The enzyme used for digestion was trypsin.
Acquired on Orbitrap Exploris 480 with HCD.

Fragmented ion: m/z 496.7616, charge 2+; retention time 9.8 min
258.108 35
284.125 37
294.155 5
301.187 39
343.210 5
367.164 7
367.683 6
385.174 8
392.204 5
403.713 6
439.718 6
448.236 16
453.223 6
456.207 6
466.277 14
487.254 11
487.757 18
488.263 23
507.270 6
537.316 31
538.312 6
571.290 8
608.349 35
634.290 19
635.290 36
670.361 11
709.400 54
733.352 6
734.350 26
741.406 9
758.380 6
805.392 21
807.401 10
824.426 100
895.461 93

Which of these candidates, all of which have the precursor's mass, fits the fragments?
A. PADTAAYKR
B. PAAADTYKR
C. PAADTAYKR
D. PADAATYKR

Candidate A: PADTAAYKR.

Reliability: 99%
Peaks accounted for: 466.277 y3, 537.316 y4, 608.349 y5, 709.400 y6, 824.426 y7, 895.461 y8, 448.236 y8^2, 284.125 b3, 385.174 b4, 456.207 b5, 807.401 y7-NH3, 403.713 y7-H2O^2, 439.718 y8-NH3^2, 367.164 b4-H2O, 487.757 precursor-H2O^2